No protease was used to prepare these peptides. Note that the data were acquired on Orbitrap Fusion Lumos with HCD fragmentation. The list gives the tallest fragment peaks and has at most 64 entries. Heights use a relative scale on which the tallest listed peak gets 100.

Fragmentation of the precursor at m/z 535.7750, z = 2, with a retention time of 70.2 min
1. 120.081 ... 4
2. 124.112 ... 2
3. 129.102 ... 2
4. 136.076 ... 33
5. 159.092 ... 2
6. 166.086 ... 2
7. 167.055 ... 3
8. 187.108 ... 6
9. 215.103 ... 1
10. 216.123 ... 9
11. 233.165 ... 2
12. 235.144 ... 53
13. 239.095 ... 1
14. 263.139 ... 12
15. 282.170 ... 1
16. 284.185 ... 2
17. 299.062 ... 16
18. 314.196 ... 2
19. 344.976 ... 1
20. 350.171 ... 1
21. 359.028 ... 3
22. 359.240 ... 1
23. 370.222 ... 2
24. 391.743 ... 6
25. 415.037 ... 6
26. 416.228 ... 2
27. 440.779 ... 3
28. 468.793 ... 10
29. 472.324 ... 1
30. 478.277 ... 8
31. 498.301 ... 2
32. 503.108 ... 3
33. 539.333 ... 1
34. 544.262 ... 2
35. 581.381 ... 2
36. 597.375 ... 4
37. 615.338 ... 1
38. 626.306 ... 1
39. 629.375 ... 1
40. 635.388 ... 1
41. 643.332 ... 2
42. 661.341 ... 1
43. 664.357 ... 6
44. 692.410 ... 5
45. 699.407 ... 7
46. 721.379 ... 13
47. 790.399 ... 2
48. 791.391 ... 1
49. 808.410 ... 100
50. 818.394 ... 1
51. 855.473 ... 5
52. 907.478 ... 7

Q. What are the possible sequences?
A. YVSGWGRVF
Probability: 0.99

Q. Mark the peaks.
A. 120.081: imm F, 136.076: imm Y, 159.092: imm W, 166.086: y1, 187.108: int(VS), 235.144: a2, 263.139: b2, 350.171: b3, 478.277: y4, 664.357: y5, 721.379: y6, 790.399: y7-H2O, 791.391: y7-NH3, 808.410: y7, 907.478: y8